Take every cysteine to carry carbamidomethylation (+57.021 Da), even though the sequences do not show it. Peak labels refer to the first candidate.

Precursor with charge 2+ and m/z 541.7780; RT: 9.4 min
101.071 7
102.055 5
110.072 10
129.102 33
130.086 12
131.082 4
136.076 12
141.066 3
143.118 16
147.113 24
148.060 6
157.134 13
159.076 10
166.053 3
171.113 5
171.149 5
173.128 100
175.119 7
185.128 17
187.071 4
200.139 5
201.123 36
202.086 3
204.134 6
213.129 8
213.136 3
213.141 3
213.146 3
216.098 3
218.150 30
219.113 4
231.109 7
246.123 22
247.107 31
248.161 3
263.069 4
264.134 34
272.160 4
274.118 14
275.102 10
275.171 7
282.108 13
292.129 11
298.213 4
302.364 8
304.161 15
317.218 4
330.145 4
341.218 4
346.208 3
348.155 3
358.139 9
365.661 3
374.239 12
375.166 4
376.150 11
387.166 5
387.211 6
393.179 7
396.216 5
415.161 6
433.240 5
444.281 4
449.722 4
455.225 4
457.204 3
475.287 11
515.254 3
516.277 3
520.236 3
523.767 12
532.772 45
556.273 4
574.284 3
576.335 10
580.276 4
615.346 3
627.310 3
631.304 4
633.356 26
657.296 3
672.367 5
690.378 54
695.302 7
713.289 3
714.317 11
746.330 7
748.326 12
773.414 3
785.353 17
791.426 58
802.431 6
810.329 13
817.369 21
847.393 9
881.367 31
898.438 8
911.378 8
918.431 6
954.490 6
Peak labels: 147.113 y1, 218.150 y2, 317.218 y3, 374.239 y4, 475.287 y5, 576.335 y6, 633.356 y7, 690.378 y8, 791.426 y9, 396.216 y9^2+, 954.490 y10, 292.129 b2, 393.179 b3, 129.102 y1-18, 130.086 y1-17, 200.139 y2-18, 201.123 y2-17, 615.346 y7-18, 672.367 y8-18, 773.414 y9-18, 387.211 y9-18^2+, 274.118 b2-18, 275.102 b2-17, 375.166 b3-18, 376.150 b3-17, 748.326 b8-18, 847.393 b9-18, 918.431 b10-18, 101.071 a1, 264.134 a2, 532.772 prec-18^2+, 131.082 int(TG-28), 141.066 int(TG-18), 143.118 int(VA-28), 159.076 int(TG), 171.113 int(VA), 216.098 int(TGG), 136.076 immonium Y
Top candidate: QYTGGTTGVAK (confidence 99%)
Calculated mass: 1081.5404 Da | Error: +1.0 ppm | Backbone bonds with an ion: 10 of 10 | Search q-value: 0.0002 | Peptide ends: one end was not made by the enzyme | Stretches of unproven order: none

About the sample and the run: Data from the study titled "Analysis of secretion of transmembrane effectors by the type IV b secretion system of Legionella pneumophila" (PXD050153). The sample is from Legionella pneumophila. Digestion protease: trypsin. Acquired on Q Exactive with HCD.